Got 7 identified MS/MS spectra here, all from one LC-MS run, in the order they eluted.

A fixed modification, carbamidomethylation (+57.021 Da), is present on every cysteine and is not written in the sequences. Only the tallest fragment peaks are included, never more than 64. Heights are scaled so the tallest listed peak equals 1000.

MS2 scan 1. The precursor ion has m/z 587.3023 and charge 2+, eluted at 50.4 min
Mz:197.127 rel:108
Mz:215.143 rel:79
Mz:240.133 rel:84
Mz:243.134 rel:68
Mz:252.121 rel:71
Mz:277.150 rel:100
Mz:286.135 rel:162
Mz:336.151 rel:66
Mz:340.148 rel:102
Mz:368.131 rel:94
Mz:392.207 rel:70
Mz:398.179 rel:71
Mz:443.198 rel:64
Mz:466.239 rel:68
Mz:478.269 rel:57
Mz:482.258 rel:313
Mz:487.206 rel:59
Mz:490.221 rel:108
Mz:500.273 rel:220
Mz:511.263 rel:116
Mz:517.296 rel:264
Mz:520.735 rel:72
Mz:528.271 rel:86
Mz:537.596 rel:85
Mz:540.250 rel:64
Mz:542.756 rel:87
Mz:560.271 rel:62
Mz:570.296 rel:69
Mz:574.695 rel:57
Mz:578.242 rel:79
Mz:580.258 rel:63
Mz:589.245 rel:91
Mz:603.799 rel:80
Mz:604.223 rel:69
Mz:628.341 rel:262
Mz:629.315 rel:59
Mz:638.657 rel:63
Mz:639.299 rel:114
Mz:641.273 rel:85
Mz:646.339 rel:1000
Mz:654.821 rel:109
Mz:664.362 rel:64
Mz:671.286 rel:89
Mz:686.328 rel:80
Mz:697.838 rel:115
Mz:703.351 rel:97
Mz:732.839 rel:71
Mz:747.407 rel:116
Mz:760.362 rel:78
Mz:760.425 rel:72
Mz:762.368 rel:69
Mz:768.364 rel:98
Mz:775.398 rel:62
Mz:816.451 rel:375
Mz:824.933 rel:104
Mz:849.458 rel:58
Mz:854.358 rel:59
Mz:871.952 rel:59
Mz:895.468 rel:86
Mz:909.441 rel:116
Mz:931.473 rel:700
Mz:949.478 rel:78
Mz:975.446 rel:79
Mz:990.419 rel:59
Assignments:
y5+ 646.34
y8+ 931.47
y7+ 816.45
y4+ 517.30
y4-NH3+ 500.27
b6-H2O+ 639.30
b3-H2O+ 340.15
b5+ 528.27
a2+ 215.14
b2+ 243.13
y8++ 466.24
y5-NH3+ 629.32
Plausible peptides:
#1 ELDGIEQLEK, 90%
Chemical formula: C50H84N12O20 | Theoretical neutral mass: 1172.5925 Da | Error: -2.1 ppm

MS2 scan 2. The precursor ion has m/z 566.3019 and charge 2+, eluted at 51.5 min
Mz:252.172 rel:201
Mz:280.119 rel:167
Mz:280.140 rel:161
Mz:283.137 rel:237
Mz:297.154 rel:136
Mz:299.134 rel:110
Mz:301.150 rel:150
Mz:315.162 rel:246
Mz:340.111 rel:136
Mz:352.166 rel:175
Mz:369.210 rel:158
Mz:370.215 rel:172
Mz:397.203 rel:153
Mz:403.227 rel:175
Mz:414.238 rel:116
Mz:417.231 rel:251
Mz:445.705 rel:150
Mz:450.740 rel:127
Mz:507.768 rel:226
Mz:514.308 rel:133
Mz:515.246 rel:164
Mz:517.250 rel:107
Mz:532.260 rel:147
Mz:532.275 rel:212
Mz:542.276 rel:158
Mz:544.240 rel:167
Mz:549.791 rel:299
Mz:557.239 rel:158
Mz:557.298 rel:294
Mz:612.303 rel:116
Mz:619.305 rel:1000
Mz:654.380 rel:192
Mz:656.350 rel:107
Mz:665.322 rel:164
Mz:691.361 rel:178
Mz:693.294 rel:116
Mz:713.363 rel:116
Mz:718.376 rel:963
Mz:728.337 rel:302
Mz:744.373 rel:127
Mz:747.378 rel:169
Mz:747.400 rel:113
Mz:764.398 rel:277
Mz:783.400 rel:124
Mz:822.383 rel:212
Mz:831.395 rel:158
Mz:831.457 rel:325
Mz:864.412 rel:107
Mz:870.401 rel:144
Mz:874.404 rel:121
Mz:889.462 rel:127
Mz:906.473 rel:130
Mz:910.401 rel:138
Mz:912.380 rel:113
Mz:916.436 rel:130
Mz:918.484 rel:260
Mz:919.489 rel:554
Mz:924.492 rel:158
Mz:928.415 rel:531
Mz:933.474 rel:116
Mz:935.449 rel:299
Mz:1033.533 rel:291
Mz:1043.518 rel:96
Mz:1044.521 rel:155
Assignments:
y5+ 619.31
y6+ 718.38
y7+ 831.46
precursor-H2O++ 557.30
y8+ 918.48
b3-H2O+ 283.14
y9-H2O++ 507.77
y4+ 532.28
y3+ 403.23
y4-NH3+ 515.25
b4-NH3+ 397.20
b3+ 301.15
y8-H2O++ 450.74
b4+ 414.24
Plausible peptides:
#1 VNSIVSELDR, 99%
Chemical formula: C47H82N14O18 | Theoretical neutral mass: 1130.5932 Da | Error: -3.4 ppm

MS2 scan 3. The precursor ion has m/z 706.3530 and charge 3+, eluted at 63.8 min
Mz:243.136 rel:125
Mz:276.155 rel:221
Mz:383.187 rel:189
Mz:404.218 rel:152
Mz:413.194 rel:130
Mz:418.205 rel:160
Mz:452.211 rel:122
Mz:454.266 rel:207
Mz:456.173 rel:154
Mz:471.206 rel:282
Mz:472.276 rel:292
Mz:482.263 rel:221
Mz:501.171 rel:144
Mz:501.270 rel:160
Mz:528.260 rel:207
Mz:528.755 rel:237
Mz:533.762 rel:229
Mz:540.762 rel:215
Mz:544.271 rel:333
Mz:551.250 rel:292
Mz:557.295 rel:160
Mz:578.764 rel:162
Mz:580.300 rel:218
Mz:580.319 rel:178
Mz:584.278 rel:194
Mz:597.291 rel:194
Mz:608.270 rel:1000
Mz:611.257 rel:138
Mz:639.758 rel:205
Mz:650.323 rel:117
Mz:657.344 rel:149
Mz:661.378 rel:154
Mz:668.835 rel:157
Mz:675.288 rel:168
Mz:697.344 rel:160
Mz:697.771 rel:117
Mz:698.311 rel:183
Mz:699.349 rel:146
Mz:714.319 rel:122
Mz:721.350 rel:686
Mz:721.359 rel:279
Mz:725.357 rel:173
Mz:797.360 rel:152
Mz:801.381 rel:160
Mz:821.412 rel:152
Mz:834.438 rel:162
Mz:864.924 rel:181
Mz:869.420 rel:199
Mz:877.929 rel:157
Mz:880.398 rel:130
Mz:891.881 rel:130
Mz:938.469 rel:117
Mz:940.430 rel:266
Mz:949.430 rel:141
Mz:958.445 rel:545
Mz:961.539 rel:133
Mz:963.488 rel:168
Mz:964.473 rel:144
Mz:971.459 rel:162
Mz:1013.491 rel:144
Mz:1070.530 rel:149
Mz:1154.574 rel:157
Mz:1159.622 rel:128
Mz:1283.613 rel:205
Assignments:
y6+ 608.27
b10+ 958.45
y6-CH4SO+ 544.27
y5+ 551.25
y7+ 721.36
b10-H2O+ 940.43
y2+ 276.16
b5-H2O+ 482.26
y11++ 580.30
b13+ 1283.61
b4-H2O+ 383.19
y9+ 963.49
y8+ 834.44
b12+ 1154.57
y4+ 404.22
y11+ 1159.62
b2+ 243.14
Plausible peptides:
#1 IETGVANTGDPVEIIGM[Oxidation]GAEK, 90%
Chemical formula: C89H149N23O34S | Theoretical neutral mass: 2116.0358 Da | Error: +0.6 ppm

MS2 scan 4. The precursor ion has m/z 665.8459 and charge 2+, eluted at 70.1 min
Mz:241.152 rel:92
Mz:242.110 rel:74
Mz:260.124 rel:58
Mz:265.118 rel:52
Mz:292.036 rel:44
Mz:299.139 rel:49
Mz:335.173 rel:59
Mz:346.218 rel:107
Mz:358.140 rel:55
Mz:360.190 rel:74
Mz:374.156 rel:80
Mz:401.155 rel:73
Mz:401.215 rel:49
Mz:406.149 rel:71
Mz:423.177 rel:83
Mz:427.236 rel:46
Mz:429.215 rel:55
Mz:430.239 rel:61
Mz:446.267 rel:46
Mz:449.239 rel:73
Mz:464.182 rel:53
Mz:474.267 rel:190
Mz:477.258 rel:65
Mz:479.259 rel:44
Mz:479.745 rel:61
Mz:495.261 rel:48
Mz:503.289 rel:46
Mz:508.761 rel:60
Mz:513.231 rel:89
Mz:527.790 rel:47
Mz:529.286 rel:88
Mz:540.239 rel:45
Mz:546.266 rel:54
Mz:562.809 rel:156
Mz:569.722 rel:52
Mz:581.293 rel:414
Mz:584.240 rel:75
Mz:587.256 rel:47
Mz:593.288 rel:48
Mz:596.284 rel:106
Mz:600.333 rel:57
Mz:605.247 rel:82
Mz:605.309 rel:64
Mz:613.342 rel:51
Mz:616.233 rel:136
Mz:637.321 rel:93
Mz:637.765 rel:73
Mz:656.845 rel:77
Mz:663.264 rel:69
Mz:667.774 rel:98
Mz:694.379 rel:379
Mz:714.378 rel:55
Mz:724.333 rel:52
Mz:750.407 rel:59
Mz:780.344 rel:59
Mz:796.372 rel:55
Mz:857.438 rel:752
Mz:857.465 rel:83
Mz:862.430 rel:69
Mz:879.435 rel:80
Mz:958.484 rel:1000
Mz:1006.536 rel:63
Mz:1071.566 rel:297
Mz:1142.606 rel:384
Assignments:
y8+ 958.48
y7+ 857.44
y5+ 581.29
y10+ 1142.61
y6+ 694.38
y9+ 1071.57
y10-H2O++ 562.81
b6+ 637.32
precursor-H2O++ 656.85
b3-H2O+ 242.11
internal AITY 449.24
y8++ 479.75
b7+ 750.41
b3+ 260.12
y7++ 429.22
internal TY 265.12
Plausible peptides:
#1 STAITYISEFAK, 99%
Chemical formula: C61H95N13O20 | Theoretical neutral mass: 1329.6816 Da | Error: -3.3 ppm

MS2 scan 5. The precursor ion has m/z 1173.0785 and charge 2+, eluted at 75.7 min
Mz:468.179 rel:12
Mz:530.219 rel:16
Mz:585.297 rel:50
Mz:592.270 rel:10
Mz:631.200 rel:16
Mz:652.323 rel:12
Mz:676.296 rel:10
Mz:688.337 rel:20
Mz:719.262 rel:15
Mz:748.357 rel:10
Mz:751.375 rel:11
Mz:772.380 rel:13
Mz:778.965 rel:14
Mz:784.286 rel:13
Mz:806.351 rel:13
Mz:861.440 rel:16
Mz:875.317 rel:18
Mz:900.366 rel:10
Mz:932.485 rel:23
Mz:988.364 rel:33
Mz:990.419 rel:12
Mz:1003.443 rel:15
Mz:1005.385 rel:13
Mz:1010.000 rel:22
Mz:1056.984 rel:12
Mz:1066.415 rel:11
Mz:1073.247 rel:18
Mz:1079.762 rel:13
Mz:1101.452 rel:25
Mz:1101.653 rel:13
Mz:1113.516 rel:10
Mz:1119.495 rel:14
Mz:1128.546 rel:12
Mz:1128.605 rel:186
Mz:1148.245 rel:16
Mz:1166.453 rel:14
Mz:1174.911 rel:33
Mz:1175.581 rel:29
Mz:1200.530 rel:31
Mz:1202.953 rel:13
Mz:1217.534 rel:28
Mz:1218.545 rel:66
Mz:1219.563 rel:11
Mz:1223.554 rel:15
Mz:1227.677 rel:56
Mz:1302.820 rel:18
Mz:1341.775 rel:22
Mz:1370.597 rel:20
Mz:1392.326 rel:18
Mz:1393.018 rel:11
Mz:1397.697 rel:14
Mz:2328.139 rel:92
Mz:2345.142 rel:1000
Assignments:
precursor+ 2345.14
y10+ 1128.61
y11+ 1227.68
y5+ 585.30
b10-NH3+ 988.36
b12-NH3+ 1200.53
b12+ 1217.53
b11-NH3+ 1101.45
y8+ 932.49
b6+ 530.22
y7+ 861.44
b10+ 1005.39
y6+ 748.36
Plausible peptides:
#1 QAEGGSSDCLLVPVAIYPDPTR, 90%
Chemical formula: C101H161N27O35S | Theoretical neutral mass: 2344.1369 Da | Error: +2.4 ppm

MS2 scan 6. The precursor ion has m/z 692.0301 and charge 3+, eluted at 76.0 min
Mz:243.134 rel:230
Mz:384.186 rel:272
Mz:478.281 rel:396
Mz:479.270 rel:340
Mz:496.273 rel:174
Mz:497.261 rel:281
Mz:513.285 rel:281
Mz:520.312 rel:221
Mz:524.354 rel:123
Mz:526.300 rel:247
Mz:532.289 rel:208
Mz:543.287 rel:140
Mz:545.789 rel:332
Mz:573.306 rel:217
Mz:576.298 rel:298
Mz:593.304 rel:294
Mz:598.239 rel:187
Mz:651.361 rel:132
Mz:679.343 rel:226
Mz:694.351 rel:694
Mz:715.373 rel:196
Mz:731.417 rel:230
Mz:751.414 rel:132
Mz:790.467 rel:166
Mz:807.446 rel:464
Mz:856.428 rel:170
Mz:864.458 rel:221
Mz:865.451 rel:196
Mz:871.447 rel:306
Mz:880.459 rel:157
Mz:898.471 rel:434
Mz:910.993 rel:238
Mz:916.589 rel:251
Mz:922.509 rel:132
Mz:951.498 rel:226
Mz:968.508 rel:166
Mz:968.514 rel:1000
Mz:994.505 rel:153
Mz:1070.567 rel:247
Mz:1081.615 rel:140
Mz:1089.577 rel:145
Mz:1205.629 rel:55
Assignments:
y6+ 694.35
y7+ 807.45
y4+ 478.28
y5+ 593.30
y9++ 497.26
b4-H2O+ 384.19
y8+ 864.46
b11-H2O++ 532.29
b10+ 968.51
y10-NH3+ 1089.58
Plausible peptides:
#1 ESGKIPGVEALEGITDVGFR, 90%
Chemical formula: C91H148N24O31 | Theoretical neutral mass: 2073.0742 Da | Error: -2.8 ppm

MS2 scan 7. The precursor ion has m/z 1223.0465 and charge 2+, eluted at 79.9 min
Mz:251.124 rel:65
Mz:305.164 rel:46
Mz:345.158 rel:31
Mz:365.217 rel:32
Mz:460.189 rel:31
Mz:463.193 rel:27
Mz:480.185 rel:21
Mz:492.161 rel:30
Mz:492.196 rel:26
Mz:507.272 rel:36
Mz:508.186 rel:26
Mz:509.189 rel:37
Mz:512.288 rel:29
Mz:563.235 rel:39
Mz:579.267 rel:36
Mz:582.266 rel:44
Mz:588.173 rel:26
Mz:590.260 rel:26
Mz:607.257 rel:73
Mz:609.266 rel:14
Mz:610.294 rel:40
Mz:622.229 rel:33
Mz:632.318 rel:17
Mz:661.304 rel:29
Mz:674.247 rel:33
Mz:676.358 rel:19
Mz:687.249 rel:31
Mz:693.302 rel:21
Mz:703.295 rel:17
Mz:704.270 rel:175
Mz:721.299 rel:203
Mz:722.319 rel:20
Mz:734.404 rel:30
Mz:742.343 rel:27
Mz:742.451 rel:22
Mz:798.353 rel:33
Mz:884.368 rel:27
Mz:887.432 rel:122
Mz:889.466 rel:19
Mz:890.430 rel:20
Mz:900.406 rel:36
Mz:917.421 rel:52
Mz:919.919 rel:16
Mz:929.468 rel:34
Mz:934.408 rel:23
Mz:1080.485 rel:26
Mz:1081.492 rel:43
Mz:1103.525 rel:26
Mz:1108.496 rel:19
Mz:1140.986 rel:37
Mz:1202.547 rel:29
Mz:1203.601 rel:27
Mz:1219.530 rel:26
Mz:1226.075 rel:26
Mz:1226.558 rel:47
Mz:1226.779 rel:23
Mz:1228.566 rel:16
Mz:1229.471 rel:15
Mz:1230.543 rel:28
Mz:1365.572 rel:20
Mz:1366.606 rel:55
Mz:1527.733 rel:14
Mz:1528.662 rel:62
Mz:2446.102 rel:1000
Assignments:
b6+ 721.30
b6-NH3+ 704.27
y7+ 887.43
b5+ 607.26
y12+ 1528.66
b8+ 917.42
y3+ 365.22
b3+ 345.16
b4+ 460.19
y4+ 512.29
b9+ 1080.49
a6+ 693.30
b6-H2O+ 703.30
y15++ 919.92
Plausible peptides:
#1 MVNDFNPVYFDTDPDYFFAK, 99%
Chemical formula: C116H153N23O34S | Theoretical neutral mass: 2444.0671 Da | Error: +4.6 ppm

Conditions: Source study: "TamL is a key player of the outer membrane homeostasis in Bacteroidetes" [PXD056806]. The biological material was derived from Flavobacterium johnsoniae. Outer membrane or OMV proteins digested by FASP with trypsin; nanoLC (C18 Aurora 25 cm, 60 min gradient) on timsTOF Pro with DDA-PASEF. Digestion protease: trypsin. Which instrument? timsTOF Pro.